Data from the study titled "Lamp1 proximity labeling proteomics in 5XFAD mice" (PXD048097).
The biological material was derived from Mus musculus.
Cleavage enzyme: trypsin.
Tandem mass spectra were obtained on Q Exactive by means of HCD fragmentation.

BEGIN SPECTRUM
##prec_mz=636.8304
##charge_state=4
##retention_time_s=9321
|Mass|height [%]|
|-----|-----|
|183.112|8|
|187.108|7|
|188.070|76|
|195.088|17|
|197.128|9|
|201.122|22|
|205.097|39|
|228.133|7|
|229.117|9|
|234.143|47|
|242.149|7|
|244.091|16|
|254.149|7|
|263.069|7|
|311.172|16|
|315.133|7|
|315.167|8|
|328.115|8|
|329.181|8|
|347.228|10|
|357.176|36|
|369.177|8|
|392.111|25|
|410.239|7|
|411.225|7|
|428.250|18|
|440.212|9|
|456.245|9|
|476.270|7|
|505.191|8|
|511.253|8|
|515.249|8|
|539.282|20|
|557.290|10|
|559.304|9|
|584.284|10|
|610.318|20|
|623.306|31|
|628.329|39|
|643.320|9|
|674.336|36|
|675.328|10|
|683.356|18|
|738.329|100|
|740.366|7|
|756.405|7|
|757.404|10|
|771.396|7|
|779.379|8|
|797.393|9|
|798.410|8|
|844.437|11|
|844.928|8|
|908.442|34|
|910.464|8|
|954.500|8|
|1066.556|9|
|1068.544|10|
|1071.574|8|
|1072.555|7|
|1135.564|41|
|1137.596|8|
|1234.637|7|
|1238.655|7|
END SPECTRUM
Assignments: 738.329 -> y6, 234.143 -> y2, 1135.564 -> y11, 628.329 -> b7, 357.176 -> b4, 674.336 -> y6-CH4SO, 908.442 -> y8, 623.306 -> y5, 392.111 -> int(DM[+15.9949]E), 201.122 -> int(VT), 610.318 -> b7-H2O, 539.282 -> b6-H2O, 428.250 -> a5, 195.088 -> int(GH), 244.091 -> int(GAD), 844.437 -> y8-CH4SO, 557.290 -> b6, 347.228 -> y3, 456.245 -> b5, 229.117 -> int(VE), 559.304 -> y5-CH4SO, 844.928 -> y16++, 183.112 -> int(VT-H2O), 329.181 -> a4, 228.133 -> int(GGI), 242.149 -> b3, 771.396 -> y15++, 1234.637 -> y12, 476.270 -> y4, 263.069 -> int(DM[+15.9949])
Call: LGADVTAVEFLGHVGGIGIDM[+15.9949]EISK - 99%
Modifications: oxidation on M21; Formula: C112H182N28O37S; Precursor mass error: -0.6 ppm; Share of listed intensity explained: 62%; Cleavages seen: 15 of 24; Source protein: Dihydrolipoyl dehydrogenase, mitochondrial (Dld, O08749); Position in protein: 235-259; Neutral mass: 2543.292 Da; Residues whose order the peaks leave open: L1-A3, V8-E9, L11-H13, G15-I17, G18-I19, S24-K25